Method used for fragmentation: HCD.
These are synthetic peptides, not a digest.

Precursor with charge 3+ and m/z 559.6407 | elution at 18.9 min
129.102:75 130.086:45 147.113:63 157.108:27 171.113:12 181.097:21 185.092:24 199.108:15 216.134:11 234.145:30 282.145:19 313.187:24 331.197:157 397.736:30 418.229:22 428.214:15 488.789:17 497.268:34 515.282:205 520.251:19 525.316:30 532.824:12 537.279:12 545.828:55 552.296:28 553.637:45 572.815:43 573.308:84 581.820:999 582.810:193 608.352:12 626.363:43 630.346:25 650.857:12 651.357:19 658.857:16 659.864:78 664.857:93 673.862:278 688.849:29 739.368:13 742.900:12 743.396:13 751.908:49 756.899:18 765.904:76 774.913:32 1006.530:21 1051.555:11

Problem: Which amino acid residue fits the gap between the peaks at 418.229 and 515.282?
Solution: Observed 97.053, residue mass 97.053, matched to proline (P).

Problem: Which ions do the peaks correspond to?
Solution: y1-H2O = 129.102; y1-NH3 = 130.086; y1 = 147.113; internal TP-CO = 171.113; internal TP-H2O = 181.097; internal PS = 185.092; internal TP = 199.108; y2-H2O = 216.134; y2 = 234.145; internal PSP = 282.145; y3-H2O = 313.187; y3 = 331.197; y4 = 418.229; b9++ = 488.789; y5-H2O = 497.268; y5 = 515.282; b5 = 525.316; internal PPRAD = 537.279; prec-H2O+++ = 553.637; b11-H2O++ = 572.815; b11-NH3++ = 573.308; b11++ = 581.820; b6-H2O = 608.352; b6 = 626.363; b12++ = 630.346; b13-H2O++ = 664.857; b13++ = 673.862; y15-H2O++ = 751.908; b15-H2O++ = 756.899; b15++ = 765.904; y10 = 1051.555

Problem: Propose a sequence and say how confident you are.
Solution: {"RPASLTPPRADPSPSK": 0.99}

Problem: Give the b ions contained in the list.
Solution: b5, b6, b9, b11, b12, b13 and b15.

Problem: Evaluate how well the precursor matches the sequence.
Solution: Error -0.2 ppm vs. calculated m/z 559.6408.

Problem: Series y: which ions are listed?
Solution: y1, y2, y3, y4, y5 and y10.